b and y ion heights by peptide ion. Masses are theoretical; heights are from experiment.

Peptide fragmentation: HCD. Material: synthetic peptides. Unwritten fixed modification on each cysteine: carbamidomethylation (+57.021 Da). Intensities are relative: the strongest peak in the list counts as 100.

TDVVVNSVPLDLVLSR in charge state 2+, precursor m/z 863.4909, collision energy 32
175.119 = 6.00 [y1]
217.082 = 26.00 [b2]
262.151 = 6.00 [y2]
316.150 = 77.98 [b3]
375.235 = 6.00 [y3]
415.219 = 41.99 [b4]
456.779 = 1.00 [y8^2]
474.303 = 2.00 [y4]
514.287 = 11.00 [b5]
587.388 = 20.00 [y5]
628.330 = 2.00 [b6]
702.414 = 3.00 [y6]
715.362 = 4.00 [b7]
912.551 = 100.00 [y8]
1011.620 = 18.01 [y9]
1098.652 = 18.99 [y10]
1212.695 = 49.00 [y11]
1311.763 = 30.00 [y12]
1410.832 = 5.00 [y13]

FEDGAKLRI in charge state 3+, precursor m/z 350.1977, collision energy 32
132.102 = 16.00 [y1]
265.195 = 15.00 [y4^2]
277.118 = 2.00 [b2]
288.203 = 64.01 [y2]
300.713 = 9.00 [y5^2]
329.224 = 31.01 [y6^2]
386.737 = 17.00 [y7^2]
401.287 = 100.00 [y3]
451.259 = 8.00 [y8^2]
529.382 = 64.01 [y4]
600.419 = 16.00 [y5]
657.441 = 25.00 [y6]
772.468 = 9.00 [y7]

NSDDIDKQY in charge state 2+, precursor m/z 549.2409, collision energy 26
182.081 = 100.00 [y1]
202.082 = 97.02 [b2]
310.140 = 22.00 [y2]
317.109 = 15.00 [b3]
394.675 = 5.00 [b7^2]
432.136 = 38.99 [b4]
438.235 = 22.00 [y3]
458.704 = 7.00 [b8^2]
492.219 = 11.00 [y8^2]
545.220 = 18.99 [b5]
553.262 = 66.02 [y4]
660.247 = 13.00 [b6]
666.346 = 27.00 [y5]
781.373 = 41.99 [y6]
788.342 = 22.00 [b7]
896.400 = 85.99 [y7]
916.401 = 50.00 [b8]
983.432 = 20.00 [y8]

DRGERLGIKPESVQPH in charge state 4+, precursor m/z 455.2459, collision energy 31
156.077 = 86.67 [y1]
253.130 = 93.31 [y2]
307.654 = 13.33 [b5^2]
374.884 = 26.66 [b10^3]
381.188 = 6.67 [y3]
392.707 = 6.67 [b7^2]
397.196 = 33.33 [y7^2]
417.898 = 20.00 [b11^3]
446.909 = 20.00 [b12^3]
449.249 = 60.01 [b8^2]
479.932 = 20.00 [b13^3]
480.257 = 20.00 [y4]
513.296 = 100.00 [b9^2]
522.618 = 20.00 [b14^3]
546.296 = 13.33 [y10^2]
554.969 = 6.67 [b15^3]
567.289 = 26.66 [y5]
626.344 = 13.33 [b11^2]
696.331 = 6.67 [y6]
719.394 = 13.33 [b13^2]
783.423 = 13.33 [b14^2]

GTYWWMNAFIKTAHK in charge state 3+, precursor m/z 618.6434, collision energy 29
147.113 = 9.00 [y1]
159.076 = 7.00 [b2]
284.172 = 4.00 [y2]
355.209 = 2.00 [y3]
422.756 = 1.00 [y7^2]
456.257 = 7.00 [y4]
458.274 = 2.00 [y8^2]
508.219 = 7.00 [b4]
515.296 = 13.00 [y9^2]
580.816 = 39.99 [y10^2]
584.352 = 10.00 [y5]
673.856 = 100.00 [y11^2]
697.436 = 8.00 [y6]
766.895 = 58.01 [y12^2]
844.504 = 10.00 [y7]
848.427 = 17.00 [y13^2]
915.541 = 7.00 [y8]
1029.584 = 11.00 [y9]
1160.625 = 12.00 [y10]
1346.704 = 2.00 [y11]